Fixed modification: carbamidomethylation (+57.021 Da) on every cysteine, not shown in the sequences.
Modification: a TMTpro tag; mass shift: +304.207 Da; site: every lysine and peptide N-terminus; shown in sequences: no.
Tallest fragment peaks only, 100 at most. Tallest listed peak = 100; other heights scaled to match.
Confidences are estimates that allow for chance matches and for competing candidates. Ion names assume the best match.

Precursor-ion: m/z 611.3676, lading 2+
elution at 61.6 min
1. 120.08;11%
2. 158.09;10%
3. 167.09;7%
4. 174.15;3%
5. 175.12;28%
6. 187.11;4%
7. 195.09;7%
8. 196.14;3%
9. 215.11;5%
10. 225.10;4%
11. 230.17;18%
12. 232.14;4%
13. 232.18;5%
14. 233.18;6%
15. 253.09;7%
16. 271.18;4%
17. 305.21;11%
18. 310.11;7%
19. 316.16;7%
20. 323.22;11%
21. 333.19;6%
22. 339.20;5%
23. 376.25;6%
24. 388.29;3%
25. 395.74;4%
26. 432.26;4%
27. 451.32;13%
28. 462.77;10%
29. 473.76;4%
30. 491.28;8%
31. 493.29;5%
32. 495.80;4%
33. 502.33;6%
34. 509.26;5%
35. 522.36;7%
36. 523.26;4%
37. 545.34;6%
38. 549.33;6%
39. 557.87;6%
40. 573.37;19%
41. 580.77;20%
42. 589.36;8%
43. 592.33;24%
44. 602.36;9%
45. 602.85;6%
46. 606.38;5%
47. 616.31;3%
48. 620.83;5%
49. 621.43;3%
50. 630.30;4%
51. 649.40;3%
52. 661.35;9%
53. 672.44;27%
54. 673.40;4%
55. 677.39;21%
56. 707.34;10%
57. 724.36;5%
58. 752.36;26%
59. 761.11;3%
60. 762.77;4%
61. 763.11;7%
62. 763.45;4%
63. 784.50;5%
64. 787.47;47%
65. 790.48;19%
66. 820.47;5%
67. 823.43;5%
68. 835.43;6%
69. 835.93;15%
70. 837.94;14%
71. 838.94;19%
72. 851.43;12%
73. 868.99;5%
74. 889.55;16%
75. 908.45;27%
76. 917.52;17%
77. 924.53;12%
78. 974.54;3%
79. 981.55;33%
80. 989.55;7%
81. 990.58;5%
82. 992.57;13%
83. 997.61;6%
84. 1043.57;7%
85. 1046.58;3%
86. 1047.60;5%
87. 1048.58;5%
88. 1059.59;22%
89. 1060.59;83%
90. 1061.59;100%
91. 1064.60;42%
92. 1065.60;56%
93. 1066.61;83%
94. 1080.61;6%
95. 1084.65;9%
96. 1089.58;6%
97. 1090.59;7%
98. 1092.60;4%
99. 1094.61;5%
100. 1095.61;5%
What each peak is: 175.12 y1 | 232.14 y2 | 333.19 y3 | 432.26 y4 | 545.34 y5 | 673.40 y6 | 820.47 y7 | 549.33 b2 | 677.39 b3 | 790.48 b4 | 889.55 b5 | 158.09 y1-17 | 215.11 y2-17 | 316.16 y3-17 | 649.40 a3 | 602.36 p-18(2+) | 602.85 p-17(2+) | 120.08 imm. F | 305.21 tag ion
Top candidate: PFQLVTGR (probable)
Elemental formula: C50[13C]7H93N13[15N]2O14
Bonds covered: 7 of 7
Protein match: Alcohol dehydrogenase class-3 (Adh5, P28474)
Location: 305-312
Protein's organism: Mus musculus
Neutral mass: 1220.721 Da
Residues the ladder does not order: none

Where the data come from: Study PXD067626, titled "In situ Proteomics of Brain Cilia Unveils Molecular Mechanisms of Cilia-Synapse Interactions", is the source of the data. Species sampled: Mus musculus. Conditions of this sample: extract: streptavidin-enriched biotinylated proteins; fraction: fraction 11. The proteins underwent trypsin digestion. The technique used to fragment the peptides was HCD.